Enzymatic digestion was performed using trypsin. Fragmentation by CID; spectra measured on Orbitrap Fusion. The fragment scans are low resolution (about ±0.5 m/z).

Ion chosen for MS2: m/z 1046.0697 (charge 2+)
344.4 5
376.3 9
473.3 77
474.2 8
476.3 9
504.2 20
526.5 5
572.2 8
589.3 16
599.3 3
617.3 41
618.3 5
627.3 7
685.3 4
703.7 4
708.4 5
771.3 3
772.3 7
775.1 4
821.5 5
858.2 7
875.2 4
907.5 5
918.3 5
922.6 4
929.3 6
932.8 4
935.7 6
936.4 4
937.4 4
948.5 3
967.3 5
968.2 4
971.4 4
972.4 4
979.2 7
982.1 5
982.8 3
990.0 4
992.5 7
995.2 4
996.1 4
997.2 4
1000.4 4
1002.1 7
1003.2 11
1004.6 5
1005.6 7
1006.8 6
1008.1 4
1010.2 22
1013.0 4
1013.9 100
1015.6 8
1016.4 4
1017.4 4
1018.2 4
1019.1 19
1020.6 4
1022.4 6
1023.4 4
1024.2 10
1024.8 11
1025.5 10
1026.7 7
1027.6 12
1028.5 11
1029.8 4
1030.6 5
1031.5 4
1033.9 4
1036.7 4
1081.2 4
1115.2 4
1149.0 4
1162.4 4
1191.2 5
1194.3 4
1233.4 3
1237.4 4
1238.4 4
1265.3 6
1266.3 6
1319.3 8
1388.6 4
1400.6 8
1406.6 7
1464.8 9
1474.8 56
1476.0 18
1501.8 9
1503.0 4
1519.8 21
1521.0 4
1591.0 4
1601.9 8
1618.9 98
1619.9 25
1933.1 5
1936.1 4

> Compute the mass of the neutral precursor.
2090.125 Da, obtained as 2 × (m/z − 1.00728).

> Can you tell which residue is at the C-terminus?
Residue: lysine (K).

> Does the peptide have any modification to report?
Yes. To be listed: a TMT 6/10/11-plex tag on the N-terminus, carbamidomethylation on C2 and a TMT 6/10/11-plex tag on K15.

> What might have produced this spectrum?
[TMT6plex]-NC[Carbamidomethyl]IPGSADFQSLVPK[TMT6plex], probability 99%

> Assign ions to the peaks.
b1	344.4
y1	376.3
y2	473.3
y2+i	474.2
a2	476.3
b2	504.2
a3	589.3
b3-18	599.3
b3	617.3
b3+i	618.3
b5	771.3
b8-17	1027.6
y7-17	1030.6
y7-17+i	1031.5
b11-18	1388.6
b11	1406.6
y12	1474.8
b12-18	1501.8
b12	1519.8
b13-17	1601.9
b13	1618.9
b13+i	1619.9